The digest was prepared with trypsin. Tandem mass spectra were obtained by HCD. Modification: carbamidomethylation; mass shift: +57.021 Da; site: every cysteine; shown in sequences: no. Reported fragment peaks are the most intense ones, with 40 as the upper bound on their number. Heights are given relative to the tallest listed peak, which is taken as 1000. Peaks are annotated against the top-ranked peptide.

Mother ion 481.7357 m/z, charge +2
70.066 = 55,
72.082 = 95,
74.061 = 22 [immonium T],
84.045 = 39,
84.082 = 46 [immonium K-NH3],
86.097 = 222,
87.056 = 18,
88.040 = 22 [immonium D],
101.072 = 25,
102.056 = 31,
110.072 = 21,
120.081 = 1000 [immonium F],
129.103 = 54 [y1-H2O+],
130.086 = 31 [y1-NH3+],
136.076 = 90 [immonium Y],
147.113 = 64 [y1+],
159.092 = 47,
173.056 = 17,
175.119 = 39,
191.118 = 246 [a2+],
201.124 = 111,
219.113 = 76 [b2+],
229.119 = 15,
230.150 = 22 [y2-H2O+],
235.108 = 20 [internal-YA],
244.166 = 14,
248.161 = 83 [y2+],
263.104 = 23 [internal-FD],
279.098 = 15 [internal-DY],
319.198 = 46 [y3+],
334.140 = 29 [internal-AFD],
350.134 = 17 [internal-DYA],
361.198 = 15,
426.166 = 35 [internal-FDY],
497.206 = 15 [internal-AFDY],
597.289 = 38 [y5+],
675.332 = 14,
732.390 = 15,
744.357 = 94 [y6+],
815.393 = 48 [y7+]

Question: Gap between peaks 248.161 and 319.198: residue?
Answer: Here the gap is 71.037, a match for alanine (A) with its residue mass of 71.037.

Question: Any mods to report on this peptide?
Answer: No, none.

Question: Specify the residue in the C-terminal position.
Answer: That is lysine (K).

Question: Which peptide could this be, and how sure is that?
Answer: FAFDYATK (high, 99%)

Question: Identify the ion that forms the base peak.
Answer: It is immonium F at m/z 120.081: the immonium ion of phenylalanine.

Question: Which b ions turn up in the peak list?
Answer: b2.